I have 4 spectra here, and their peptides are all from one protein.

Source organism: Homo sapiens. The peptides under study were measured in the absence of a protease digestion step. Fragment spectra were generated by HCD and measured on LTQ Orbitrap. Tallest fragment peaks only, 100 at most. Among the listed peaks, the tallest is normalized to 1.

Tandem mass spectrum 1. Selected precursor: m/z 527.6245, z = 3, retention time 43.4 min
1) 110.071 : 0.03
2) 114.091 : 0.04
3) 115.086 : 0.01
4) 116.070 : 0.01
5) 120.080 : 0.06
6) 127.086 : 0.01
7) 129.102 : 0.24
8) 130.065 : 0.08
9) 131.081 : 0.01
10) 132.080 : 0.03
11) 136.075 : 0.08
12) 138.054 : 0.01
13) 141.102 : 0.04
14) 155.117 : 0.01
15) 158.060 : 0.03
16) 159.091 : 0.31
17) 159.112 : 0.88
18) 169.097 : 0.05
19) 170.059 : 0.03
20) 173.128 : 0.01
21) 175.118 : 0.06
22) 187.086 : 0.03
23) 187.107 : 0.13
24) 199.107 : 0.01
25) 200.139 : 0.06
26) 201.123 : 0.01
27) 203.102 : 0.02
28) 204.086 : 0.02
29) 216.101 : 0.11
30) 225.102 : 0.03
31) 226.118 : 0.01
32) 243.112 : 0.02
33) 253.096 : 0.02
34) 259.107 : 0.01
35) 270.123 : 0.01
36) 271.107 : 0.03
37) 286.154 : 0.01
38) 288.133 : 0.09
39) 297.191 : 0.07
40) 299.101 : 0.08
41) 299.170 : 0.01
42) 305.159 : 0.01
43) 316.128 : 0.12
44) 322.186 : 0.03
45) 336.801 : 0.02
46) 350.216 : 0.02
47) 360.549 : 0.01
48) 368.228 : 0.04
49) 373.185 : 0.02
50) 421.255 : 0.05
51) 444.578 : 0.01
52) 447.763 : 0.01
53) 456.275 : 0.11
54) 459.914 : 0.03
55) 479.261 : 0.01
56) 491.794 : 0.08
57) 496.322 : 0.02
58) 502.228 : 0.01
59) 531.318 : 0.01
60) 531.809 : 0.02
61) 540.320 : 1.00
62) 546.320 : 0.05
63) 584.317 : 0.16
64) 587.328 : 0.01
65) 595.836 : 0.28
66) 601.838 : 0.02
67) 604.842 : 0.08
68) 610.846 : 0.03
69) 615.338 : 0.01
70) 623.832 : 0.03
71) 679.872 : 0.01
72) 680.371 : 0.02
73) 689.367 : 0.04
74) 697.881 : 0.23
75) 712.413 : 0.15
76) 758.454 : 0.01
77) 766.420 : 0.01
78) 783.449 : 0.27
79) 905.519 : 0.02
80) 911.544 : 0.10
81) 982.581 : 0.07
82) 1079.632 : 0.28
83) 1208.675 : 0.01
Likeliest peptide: SVWEPAKAKYVFR (confidence 99%)
Assigned peaks: 175.118 (y1), 322.186 (y2), 421.255 (y3), 584.317 (y4), 712.413 (y5), 783.449 (y6), 911.544 (y7), 456.275 (y7^2), 982.581 (y8), 491.794 (y8^2), 1079.632 (y9), 540.320 (y9^2), 1208.675 (y10), 604.842 (y10^2), 697.881 (y11^2), 187.107 (b2), 373.185 (b3), 502.228 (b4), 305.159 (y2-NH3), 766.420 (y6-NH3), 447.763 (y7-NH3^2), 531.809 (y9-NH3^2), 595.836 (y10-H2O^2), 689.367 (y11-NH3^2), 169.097 (b2-H2O), 159.112 (a2), 200.139 (AK internal), 286.154 (VW internal), 288.133 (WE-CO internal), 297.191 (PAK internal), 316.128 (WE internal), 368.228 (PAKA internal), 496.322 (PAKAK internal), 120.080 (imm(F)), 136.075 (imm(Y)), 159.091 (imm(W))

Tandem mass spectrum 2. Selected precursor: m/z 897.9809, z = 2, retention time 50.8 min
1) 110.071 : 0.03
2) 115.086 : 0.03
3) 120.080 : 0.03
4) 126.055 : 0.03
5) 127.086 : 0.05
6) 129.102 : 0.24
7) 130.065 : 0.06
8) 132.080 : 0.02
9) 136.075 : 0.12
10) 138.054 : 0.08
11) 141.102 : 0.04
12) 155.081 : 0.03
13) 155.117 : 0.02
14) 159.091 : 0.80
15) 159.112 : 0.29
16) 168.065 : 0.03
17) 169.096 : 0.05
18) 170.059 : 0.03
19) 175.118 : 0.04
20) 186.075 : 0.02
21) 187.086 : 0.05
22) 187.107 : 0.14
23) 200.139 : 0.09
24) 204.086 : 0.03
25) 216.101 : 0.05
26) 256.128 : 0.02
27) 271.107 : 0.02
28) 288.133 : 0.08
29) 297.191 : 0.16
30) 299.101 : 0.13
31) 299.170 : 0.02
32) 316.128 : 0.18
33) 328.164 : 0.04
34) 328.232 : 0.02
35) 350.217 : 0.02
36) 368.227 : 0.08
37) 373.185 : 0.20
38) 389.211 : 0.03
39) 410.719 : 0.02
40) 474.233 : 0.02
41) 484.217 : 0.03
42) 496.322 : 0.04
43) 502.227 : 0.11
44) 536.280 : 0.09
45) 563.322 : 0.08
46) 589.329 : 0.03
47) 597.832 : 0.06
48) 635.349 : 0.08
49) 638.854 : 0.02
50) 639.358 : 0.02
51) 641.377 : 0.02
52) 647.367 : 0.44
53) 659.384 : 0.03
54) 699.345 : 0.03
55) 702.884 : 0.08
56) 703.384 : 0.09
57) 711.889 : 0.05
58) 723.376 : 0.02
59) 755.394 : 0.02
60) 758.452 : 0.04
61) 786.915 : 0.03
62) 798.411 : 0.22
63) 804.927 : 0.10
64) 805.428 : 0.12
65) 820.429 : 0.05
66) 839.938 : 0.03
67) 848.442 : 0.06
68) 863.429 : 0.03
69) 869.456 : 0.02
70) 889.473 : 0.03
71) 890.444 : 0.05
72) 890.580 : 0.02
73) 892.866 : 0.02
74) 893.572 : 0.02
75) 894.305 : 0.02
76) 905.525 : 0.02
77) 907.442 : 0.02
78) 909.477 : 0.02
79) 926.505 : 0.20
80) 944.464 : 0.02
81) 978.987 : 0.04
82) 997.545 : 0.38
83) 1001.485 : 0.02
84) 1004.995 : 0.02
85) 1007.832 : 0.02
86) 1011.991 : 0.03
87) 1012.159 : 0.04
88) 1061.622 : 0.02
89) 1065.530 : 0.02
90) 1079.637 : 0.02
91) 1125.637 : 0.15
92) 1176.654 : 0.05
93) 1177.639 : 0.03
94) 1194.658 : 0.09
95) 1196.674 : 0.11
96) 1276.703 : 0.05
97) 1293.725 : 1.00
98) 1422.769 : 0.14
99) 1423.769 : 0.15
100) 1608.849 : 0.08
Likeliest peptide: SVWEPAKAKYVFRDV (confidence 99%)
Assigned peaks: 389.211 (y3), 536.280 (y4), 635.349 (y5), 926.505 (y7), 1125.637 (y9), 563.322 (y9^2), 1196.674 (y10), 1293.725 (y11), 647.367 (y11^2), 1422.769 (y12), 711.889 (y12^2), 1608.849 (y13), 804.927 (y13^2), 187.107 (b2), 373.185 (b3), 502.227 (b4), 798.411 (b7), 869.456 (b8), 997.545 (b9), 909.477 (y7-NH3), 1276.703 (y11-NH3), 638.854 (y11-NH3^2), 702.884 (y12-H2O^2), 169.096 (b2-H2O), 484.217 (b4-H2O), 159.112 (a2), 474.233 (a4), 200.139 (AK internal), 288.133 (WE-CO internal), 297.191 (PAK internal), 316.128 (WE internal), 328.232 (KAK internal), 368.227 (PAKA internal), 496.322 (PAKAK internal), 659.384 (PAKAKY internal), 120.080 (imm(F)), 136.075 (imm(Y)), 159.091 (imm(W)), 639.358 (y11-NH3^2 13C), 703.384 (y12-H2O^2 13C), 805.428 (y13^2 13C), 1423.769 (y12 13C)

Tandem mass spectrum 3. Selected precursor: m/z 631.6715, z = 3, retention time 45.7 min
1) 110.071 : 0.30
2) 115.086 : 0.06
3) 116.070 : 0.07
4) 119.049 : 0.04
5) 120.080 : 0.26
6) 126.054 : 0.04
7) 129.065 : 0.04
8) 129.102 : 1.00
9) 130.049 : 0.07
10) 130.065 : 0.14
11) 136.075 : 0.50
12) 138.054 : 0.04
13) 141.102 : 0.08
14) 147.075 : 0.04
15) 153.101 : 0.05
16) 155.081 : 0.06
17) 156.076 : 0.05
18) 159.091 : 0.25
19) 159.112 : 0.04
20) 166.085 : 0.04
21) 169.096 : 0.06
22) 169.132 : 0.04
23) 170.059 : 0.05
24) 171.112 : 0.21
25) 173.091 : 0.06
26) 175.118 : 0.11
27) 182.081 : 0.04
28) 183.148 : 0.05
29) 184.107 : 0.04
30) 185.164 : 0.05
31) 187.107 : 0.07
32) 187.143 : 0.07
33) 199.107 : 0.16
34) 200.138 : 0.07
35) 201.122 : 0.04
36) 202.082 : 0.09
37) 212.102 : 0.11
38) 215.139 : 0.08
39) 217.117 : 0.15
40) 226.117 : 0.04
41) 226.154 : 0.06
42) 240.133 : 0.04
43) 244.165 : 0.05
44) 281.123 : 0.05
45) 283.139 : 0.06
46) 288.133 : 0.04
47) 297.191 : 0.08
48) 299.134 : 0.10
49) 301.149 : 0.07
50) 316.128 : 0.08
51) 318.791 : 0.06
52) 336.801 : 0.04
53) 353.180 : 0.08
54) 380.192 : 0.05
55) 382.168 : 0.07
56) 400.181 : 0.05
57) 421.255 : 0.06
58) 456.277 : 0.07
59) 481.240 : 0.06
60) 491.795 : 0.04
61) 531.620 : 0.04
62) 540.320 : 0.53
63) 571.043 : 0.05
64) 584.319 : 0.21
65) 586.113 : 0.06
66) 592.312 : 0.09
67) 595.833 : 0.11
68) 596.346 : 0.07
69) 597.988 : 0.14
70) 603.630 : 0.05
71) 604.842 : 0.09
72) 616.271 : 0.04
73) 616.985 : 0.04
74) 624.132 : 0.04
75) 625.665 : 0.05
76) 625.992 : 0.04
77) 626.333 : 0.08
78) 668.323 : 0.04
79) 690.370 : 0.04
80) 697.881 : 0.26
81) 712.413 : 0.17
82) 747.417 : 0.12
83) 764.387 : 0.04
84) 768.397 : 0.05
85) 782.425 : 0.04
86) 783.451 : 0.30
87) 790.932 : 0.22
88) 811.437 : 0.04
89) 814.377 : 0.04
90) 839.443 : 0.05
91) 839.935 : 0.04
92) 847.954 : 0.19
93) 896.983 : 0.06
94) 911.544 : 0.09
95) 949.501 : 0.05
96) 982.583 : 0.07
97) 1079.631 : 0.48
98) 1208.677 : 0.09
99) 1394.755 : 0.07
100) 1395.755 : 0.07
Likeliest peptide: TPNSVWEPAKAKYVFR (confidence 99%)
Assigned peaks: 175.118 (y1), 421.255 (y3), 584.319 (y4), 712.413 (y5), 783.451 (y6), 911.544 (y7), 456.277 (y7^2), 982.583 (y8), 491.795 (y8^2), 1079.631 (y9), 540.320 (y9^2), 1208.677 (y10), 604.842 (y10^2), 1394.755 (y11), 697.881 (y11^2), 747.417 (y12^2), 790.932 (y13^2), 847.954 (y14^2), 597.988 (y15^3), 199.107 (b2), 400.181 (b4), 814.377 (b7), 595.833 (y10-H2O^2), 782.425 (y13-NH3^2), 839.443 (y14-NH3^2), 382.168 (b4-H2O), 481.240 (b5-H2O), 171.112 (a2), 625.665 (precursor-H2O^3), 625.992 (precursor-NH3^3), 141.102 (PA-CO internal), 159.112 (SV-CO internal), 169.096 (PA internal), 184.107 (PN-CO internal), 187.107 (SV internal), 200.138 (AK internal), 202.082 (NS internal), 212.102 (PN internal), 281.123 (PNS-H2O internal), 283.139 (NSV-H2O internal), 288.133 (WE-CO internal), 297.191 (PAK internal), 299.134 (PNS internal), 301.149 (NSV internal), 316.128 (WE internal), 120.080 (imm(F)), 136.075 (imm(Y)), 159.091 (imm(W)), 1395.755 (y11 13C)

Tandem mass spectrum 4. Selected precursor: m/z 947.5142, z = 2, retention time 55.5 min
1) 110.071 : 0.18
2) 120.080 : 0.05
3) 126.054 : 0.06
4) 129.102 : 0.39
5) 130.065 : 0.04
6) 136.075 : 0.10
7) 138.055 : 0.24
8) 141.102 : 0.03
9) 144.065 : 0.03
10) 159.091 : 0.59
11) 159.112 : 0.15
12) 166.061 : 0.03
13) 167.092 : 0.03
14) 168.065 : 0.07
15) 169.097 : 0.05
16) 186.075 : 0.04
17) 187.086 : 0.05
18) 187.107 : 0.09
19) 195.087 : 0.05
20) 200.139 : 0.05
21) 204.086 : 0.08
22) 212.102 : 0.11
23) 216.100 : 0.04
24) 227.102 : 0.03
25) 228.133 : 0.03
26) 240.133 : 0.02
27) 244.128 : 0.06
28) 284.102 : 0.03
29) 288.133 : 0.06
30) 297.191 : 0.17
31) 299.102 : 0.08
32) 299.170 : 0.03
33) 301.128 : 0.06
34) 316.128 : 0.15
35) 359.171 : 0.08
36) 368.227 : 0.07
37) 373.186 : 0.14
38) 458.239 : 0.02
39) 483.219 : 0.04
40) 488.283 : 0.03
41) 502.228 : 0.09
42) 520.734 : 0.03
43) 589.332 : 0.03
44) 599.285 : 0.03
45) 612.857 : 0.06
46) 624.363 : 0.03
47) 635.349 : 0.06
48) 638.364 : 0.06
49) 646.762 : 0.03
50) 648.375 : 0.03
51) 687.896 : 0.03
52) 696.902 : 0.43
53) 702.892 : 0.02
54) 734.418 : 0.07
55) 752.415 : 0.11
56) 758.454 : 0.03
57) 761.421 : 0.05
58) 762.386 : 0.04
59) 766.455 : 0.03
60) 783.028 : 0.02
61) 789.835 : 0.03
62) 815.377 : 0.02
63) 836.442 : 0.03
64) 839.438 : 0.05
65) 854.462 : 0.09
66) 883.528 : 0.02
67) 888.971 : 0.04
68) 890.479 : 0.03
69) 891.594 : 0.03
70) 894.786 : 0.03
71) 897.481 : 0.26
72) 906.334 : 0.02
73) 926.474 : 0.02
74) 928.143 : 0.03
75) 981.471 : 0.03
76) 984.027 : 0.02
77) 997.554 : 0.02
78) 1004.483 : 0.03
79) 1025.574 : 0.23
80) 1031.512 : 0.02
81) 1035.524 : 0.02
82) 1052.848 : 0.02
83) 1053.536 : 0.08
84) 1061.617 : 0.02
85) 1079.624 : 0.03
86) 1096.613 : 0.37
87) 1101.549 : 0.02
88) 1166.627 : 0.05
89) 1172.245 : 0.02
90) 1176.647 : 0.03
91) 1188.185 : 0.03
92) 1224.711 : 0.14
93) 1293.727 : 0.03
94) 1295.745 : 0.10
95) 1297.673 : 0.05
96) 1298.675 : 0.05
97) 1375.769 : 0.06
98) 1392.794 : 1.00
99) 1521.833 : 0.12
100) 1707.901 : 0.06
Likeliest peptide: SVWEPAKAKYVFRDVV (confidence 99%)
Assigned peaks: 488.283 (y4), 635.349 (y5), 734.418 (y6), 897.481 (y7), 1025.574 (y8), 1096.613 (y9), 1224.711 (y10), 612.857 (y10^2), 1295.745 (y11), 648.375 (y11^2), 1392.794 (y12), 696.902 (y12^2), 1521.833 (y13), 761.421 (y13^2), 1707.901 (y14), 854.462 (y14^2), 187.107 (b2), 373.186 (b3), 502.228 (b4), 599.285 (b5), 839.438 (b14^2), 888.971 (b15^2), 1375.769 (y12-NH3), 687.896 (y12-H2O^2), 752.415 (y13-H2O^2), 169.097 (b2-H2O), 159.112 (a2), 200.139 (AK internal), 227.102 (EP internal), 288.133 (WE-CO internal), 297.191 (PAK internal), 316.128 (WE internal), 368.227 (PAKA internal), 120.080 (imm(F)), 136.075 (imm(Y)), 159.091 (imm(W))

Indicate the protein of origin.
Complement C1s subcomponent (C1S, P09871).

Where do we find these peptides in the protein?
TPNSVWEPAKAKYVFR (299-314), SVWEPAKAKYVFR (302-314), SVWEPAKAKYVFRDV (302-316), SVWEPAKAKYVFRDVV (302-317).

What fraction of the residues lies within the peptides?
Of 688 residues, they cover 19 (3%).